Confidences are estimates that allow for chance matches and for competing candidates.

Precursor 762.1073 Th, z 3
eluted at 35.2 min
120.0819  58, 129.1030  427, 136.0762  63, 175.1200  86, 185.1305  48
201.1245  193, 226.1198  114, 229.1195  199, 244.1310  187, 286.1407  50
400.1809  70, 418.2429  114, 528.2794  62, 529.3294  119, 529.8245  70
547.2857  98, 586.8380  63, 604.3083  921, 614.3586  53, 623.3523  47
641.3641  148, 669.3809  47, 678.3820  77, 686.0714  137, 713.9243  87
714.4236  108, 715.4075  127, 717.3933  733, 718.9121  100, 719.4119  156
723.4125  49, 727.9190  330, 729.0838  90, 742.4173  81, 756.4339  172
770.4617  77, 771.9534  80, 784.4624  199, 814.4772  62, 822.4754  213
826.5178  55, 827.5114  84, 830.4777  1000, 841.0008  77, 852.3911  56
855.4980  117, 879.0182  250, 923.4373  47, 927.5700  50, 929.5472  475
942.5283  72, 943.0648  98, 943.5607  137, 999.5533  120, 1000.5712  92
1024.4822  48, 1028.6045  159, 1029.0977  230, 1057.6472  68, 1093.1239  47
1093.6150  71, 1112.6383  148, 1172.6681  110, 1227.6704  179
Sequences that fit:
- VEGNKLTLSGIDKVLLGETAAR - near certain
Modified residues: none; Chemical formula: C99H174N28O33; Cleavages seen: 19 of 21; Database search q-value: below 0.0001; Protein: Large ribosomal subunit protein uL6 (rplF, A0A4P6HSQ8)
Peak labels: y1 at 175.1200, a2 at 201.1245, b2 at 229.1195, DK internal at 244.1310, b3 at 286.1407, b4 at 400.1809, y4 at 418.2429, b5 at 528.2794, y10(2+) at 529.3294, y5 at 547.2857, y11(2+) at 586.8380, y6 at 604.3083, b6-H2O at 623.3523, b6 at 641.3641, b13-H2O(2+) at 669.3809, b13(2+) at 678.3820, y20(3+) at 686.0714, a7 at 714.4236, y14(2+) at 715.4075, y7 at 717.3933, b14-H2O(2+) at 718.9121, b14-NH3(2+) at 719.4119, b14(2+) at 727.9190, y21(3+) at 729.0838, b7 at 742.4173, p-NH3(3+) at 756.4339, y15(2+) at 771.9534, b15(2+) at 784.4624, y16(2+) at 822.4754, y8 at 830.4777, b16(2+) at 841.0008, b8 at 855.4980, y17(2+) at 879.0182, y9 at 929.5472, b9 at 942.5283, y18(2+) at 943.0648, y18(2+)+i at 943.5607, b10 at 999.5533, y20(2+) at 1028.6045, y20(2+)+i at 1029.0977, y10 at 1057.6472, y21(2+) at 1093.1239, b11 at 1112.6383, y11 at 1172.6681, b12 at 1227.6704

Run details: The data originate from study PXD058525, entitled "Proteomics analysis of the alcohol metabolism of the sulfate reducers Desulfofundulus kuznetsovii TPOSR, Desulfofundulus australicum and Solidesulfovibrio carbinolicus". Sample conditions: material: cells; genotype: wild type; treatment: electron donor: methanol; dose: 20 mM; medium: sulfate basal medium with cobalt and vitamin B12; time: mid-exponential phase. Enzymatic digestion was performed using trypsin. The instrument in this experiment was Orbitrap Exploris 480; ions were fragmented by HCD.